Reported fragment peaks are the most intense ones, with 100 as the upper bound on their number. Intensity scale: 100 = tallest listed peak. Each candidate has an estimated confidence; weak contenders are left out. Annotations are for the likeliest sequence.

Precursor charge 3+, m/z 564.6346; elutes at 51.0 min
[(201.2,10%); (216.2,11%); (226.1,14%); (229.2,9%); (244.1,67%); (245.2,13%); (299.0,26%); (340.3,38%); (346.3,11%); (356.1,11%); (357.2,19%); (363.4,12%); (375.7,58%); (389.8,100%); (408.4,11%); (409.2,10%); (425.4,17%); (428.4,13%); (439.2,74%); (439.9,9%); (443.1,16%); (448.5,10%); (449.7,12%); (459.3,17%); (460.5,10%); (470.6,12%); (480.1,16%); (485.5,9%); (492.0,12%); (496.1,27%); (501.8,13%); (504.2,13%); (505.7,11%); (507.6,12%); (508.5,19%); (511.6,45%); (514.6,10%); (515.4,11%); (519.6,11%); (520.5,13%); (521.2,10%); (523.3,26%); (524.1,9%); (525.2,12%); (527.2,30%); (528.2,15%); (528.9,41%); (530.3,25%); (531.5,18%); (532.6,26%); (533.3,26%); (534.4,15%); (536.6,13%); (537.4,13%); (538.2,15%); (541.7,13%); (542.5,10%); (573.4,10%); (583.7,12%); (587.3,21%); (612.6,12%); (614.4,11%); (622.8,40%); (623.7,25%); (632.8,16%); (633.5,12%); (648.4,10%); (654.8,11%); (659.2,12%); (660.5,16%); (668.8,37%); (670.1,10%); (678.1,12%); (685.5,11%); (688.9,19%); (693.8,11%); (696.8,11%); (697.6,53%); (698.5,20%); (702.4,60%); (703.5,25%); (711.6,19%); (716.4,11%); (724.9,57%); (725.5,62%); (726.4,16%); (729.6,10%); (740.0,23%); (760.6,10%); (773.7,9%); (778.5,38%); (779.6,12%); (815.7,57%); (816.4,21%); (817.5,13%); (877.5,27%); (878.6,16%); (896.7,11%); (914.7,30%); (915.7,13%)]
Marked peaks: 244.1: y2; 340.3: b5 2+; 357.2: y3; 389.8: b6 2+; 408.4: y7 2+; 428.4: y4; 439.2: b7 2+; 668.8: b11 2+; 697.6: y12 2+; 702.4: y6; 703.5: y6 M+1; 724.9: b12 2+; 773.7: b13 2+; 778.5: b6; 779.6: b6 M+1; 815.7: y7; 877.5: b7; 878.6: b7 M+1
Match: (+57.02)-IQDHQVVINC(+57.02)AIPK - 0.55; IQDH(+57.02)QVVINC(+57.02)AIPK - 0.15
Too few site-determining ions to place the modification firmly.

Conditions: Organism of origin: Homo sapiens. Recorded for this sample: strain: 38HK (HPV38 E6/E7-transformed keratinocytes); material: nuclear protein extract; extract: tandem affinity purification (IgG then calmodulin). Cleaved with trypsin. The peptide ions were fragmented by CID; the mass spectrometer was LTQ Orbitrap Elite. The fragment scans are low resolution (about ±0.5 m/z).